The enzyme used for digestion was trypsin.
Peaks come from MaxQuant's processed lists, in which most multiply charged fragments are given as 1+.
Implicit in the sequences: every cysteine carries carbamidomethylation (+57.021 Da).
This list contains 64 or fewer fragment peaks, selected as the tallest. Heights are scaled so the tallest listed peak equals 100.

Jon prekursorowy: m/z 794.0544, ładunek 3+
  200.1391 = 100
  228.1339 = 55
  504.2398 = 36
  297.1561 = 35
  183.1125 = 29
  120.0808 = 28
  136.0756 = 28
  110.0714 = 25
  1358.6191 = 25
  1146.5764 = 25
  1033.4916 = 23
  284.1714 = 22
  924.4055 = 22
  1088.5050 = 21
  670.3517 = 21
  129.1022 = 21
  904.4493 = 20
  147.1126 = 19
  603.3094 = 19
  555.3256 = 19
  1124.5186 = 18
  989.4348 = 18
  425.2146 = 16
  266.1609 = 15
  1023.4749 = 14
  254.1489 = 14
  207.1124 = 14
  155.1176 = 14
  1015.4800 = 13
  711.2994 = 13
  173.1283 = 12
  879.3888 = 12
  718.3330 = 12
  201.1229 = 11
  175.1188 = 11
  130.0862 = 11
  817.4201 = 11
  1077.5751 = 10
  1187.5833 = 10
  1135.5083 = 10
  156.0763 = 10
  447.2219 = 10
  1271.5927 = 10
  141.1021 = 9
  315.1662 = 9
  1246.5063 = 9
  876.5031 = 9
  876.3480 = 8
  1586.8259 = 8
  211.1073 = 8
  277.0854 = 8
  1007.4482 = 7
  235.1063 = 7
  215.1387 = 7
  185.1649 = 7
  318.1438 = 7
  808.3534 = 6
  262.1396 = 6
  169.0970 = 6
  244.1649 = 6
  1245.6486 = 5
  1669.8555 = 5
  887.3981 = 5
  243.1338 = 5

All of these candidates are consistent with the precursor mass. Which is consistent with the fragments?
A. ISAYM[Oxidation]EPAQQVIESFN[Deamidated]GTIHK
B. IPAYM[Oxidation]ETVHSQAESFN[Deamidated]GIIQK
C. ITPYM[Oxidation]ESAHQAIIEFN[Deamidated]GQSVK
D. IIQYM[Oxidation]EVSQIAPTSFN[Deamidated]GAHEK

The answer is A, ISAYM[Oxidation]EPAQQVIESFN[Deamidated]GTIHK. Matches among the b and y ions: 16 for A, 1 for B, 3 for C and 3 for D.

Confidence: 99%
Ion assignments: 147.11 [y1], 284.17 [y2], 555.33 [y5], 670.35 [y6], 817.42 [y7], 904.45 [y8], 1033.49 [y9], 1146.58 [y10], 1245.65 [y11], 1669.86 [y15], 201.12 [b2], 711.30 [b6], 808.35 [b7], 879.39 [b8], 1007.45 [b9], 1135.51 [b10], 129.10 [y1-H2O], 130.09 [y1-NH3], 266.16 [y2-H2O], 1015.48 [y9-H2O], 183.11 [b2-H2O], 254.15 [b3-H2O], 989.43 [b9-H2O], 173.13 [a2], 244.16 [a3], 141.10 [internal PA-CO], 169.10 [internal PA], 200.14 [internal QV-CO], 207.11 [internal AY-CO], 215.14 [internal TI], 228.13 [internal QV], 235.11 [internal AY], 243.13 [internal IE], 277.09 [internal M[Oxidation]E], 297.16 [internal PAQ], 425.21 [internal PAQQ], 110.07 [immonium H], 120.08 [immonium F], 136.08 [immonium Y]